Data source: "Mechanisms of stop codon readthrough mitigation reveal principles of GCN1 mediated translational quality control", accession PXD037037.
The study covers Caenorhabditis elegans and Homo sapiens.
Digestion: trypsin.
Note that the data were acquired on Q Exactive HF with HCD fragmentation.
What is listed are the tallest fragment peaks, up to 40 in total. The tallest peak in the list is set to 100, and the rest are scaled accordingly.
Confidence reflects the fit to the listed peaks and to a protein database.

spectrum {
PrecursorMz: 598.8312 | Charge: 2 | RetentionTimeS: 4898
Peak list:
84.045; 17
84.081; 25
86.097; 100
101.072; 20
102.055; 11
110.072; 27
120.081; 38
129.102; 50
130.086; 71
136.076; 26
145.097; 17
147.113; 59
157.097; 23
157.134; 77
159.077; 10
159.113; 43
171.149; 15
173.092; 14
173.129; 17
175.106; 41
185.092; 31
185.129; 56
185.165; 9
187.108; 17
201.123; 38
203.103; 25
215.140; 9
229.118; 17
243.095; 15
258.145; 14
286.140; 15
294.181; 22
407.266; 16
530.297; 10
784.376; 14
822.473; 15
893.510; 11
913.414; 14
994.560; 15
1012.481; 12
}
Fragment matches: 84.081 (Imm-K-NH3) | 86.097 (Imm-L/I) | 120.081 (Imm-F) | 129.102 (y1-H2O) | 130.086 (y1-NH3) | 145.097 (internal TA-CO) | 147.113 (y1) | 173.092 (internal TA) | 173.129 (internal SI-CO) | 175.106 (a2) | 185.092 (b2-H2O) | 201.123 (internal SI) | 203.103 (b2) | 286.140 (b3-H2O) | 294.181 (y2) | 407.266 (y3) | 822.473 (y7) | 893.510 (y8) | 994.560 (y9)
Shortlist:
- TTTATNSILFK: 0.99
Mods: none | Molecular formula: C53H89N13O18 | Mass error: +2.5 ppm | Share of listed intensity explained: 58% | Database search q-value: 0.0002 | Taxon: Caenorhabditis elegans | Order not fixed by the main ion series: T5-I8